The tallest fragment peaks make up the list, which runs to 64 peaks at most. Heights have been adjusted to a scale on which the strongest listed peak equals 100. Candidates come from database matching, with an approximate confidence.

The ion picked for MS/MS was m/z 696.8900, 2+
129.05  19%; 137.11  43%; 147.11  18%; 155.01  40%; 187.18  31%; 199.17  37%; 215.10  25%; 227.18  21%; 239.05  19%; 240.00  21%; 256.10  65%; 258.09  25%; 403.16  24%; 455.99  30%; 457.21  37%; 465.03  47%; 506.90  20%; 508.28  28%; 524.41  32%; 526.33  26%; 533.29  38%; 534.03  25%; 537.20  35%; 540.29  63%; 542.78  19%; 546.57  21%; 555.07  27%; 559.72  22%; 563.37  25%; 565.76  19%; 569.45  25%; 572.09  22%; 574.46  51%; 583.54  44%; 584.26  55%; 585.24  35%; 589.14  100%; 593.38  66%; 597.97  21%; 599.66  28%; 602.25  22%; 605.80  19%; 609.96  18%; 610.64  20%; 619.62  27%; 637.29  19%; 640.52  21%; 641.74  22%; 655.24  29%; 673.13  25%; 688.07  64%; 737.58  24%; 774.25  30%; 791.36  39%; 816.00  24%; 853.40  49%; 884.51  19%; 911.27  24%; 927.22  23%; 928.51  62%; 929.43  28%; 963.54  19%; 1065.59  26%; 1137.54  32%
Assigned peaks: 155.01 = y1 | 256.10 = y2 | 403.16 = y3 | 540.29 = y4 | 655.24 = y5 | 791.36 = y6 | 928.51 = y7 | 1065.59 = y8 | 533.29 = y8++ | 640.52 = y10++ | 227.18 = b2 | 602.25 = b5 | 853.40 = b7 | 1137.54 = b9 | 569.45 = b9++ | 137.11 = y1-H2O | 239.05 = y2-NH3 | 637.29 = y5-H2O | 199.17 = a2 | 465.03 = y7++ or b4 | 584.26 = b5-H2O or y9++ | 688.07 = p-H2O++ | 929.43 = y7 iso1
What it could be: {"LLTHHK[Label:13C(6)15N(2)]DHFTK[Label:13C(6)15N(2)]": "secure"}
Mods: a heavy SILAC label on K6 and a heavy SILAC label on K11; Error: +0.7 ppm; Source protein: T-complex protein 1 subunit beta (CCT2, P78371); Position in protein: 171-181; Order not fixed by the main ion series: none

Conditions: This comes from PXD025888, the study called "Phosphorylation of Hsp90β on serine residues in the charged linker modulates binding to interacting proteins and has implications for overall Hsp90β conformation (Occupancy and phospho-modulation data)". The analysed material came from Homo sapiens. The instrument was Orbitrap Fusion. Fragment tolerance: 0.5 m/z.